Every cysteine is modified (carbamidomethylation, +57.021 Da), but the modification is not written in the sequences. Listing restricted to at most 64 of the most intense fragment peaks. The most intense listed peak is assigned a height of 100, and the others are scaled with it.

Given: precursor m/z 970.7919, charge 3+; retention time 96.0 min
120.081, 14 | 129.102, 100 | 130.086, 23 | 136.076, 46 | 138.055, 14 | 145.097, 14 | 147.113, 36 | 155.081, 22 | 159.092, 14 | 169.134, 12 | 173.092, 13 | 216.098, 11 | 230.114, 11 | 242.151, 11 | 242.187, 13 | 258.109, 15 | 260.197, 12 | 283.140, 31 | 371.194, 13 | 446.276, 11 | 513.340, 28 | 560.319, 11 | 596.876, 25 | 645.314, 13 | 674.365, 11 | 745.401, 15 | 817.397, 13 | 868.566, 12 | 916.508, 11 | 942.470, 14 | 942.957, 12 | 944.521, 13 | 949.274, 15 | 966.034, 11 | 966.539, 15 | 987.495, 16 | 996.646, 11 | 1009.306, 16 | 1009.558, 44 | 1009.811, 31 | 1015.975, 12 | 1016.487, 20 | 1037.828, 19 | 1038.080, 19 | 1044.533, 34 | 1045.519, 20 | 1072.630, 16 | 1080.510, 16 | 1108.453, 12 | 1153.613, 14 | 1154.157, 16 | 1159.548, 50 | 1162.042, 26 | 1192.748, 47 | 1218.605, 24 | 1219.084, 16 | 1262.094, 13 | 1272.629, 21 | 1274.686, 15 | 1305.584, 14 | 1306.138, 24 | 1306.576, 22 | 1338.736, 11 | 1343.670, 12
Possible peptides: unassigned
Measured neutral mass: 2909.354 Da

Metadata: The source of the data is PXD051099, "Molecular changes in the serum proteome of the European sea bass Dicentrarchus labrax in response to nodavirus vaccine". Sample from Dicentrarchus labrax. Proteins were subjected to digestion with trypsin. The instrument in this experiment was Orbitrap Exploris 480.